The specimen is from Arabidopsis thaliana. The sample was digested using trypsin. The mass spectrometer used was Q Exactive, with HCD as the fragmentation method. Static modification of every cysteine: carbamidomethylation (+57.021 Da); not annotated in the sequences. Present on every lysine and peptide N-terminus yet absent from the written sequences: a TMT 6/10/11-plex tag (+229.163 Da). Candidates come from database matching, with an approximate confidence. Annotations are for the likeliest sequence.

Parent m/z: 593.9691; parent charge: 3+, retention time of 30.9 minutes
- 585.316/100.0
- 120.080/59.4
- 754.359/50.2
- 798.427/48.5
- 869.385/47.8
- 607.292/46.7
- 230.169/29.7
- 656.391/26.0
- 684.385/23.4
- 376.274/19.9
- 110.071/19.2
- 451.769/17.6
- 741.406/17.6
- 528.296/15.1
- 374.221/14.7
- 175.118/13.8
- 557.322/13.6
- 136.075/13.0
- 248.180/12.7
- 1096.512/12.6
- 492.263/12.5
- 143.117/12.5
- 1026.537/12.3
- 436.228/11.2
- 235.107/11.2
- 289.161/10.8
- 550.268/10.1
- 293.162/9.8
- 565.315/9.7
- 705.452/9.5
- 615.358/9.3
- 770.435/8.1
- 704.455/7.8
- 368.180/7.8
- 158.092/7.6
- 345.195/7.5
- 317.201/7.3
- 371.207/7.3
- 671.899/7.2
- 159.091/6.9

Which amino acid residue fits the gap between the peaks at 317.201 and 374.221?
A residue mass of 57.021, that of glycine (G), matches the observed gap of 57.020.

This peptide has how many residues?
Peptide length = 17 residues.

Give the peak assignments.
- F immonium, 120.080
- y(1)-NH3, 158.092
- y(1), 175.118
- cleaved tag, 230.169
- y(3), 289.161
- b(1), 317.201
- b(2), 374.221
- y(4), 436.228
- b(4), 528.296
- y(5), 550.268
- a(5), 557.322
- b(5), 585.316
- y(6), 607.292
- a(6), 656.391
- b(6), 684.385
- b(7), 741.406
- y(7), 754.359
- a(8), 770.435
- b(8), 798.427
- y(8), 869.385
- b(10), 1026.537
- y(11), 1096.512

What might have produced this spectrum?
* SGPGGVGGLDFGNFGGR [99%]

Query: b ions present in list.
b1, b2, b4, b5, b6, b7, b8 and b10.

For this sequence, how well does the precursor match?
Theoretical m/z 593.9707; mass error -2.7 ppm.

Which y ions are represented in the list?
y1, y3, y4, y5, y6, y7, y8 and y11.

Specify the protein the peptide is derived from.
At3g15680 (At3g15680, Q9LW11), residues 31 to 47 (not unique: other genes encoding it, 1).